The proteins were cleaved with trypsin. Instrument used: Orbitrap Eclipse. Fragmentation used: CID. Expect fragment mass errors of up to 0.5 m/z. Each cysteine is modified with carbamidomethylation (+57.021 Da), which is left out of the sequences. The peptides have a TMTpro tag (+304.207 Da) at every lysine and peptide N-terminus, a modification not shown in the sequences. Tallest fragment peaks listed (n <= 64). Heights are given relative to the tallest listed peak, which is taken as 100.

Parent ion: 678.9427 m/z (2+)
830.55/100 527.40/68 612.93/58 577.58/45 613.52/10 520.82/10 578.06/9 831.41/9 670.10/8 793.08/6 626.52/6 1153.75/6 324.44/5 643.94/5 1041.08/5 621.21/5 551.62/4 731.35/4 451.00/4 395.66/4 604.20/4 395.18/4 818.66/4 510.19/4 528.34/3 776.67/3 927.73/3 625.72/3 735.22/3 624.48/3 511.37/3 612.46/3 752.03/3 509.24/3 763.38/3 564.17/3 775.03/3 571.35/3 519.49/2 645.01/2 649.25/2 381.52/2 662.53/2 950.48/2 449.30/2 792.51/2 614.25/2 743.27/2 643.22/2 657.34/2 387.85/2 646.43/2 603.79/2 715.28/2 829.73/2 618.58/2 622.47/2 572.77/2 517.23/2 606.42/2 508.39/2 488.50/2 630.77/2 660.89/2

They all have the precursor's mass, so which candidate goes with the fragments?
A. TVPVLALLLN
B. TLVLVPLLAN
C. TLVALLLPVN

It is B, TLVLVPLLAN. b and y ions with a match: 0 for A, 9 for B and 2 for C.

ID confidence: 99%
Fragment annotation: 519.49 b2, 527.40 y5, 528.34 y5+i, 618.58 b3, 626.52 y6, 830.55 b5, 831.41 b5+i, 927.73 b6, 1153.75 b8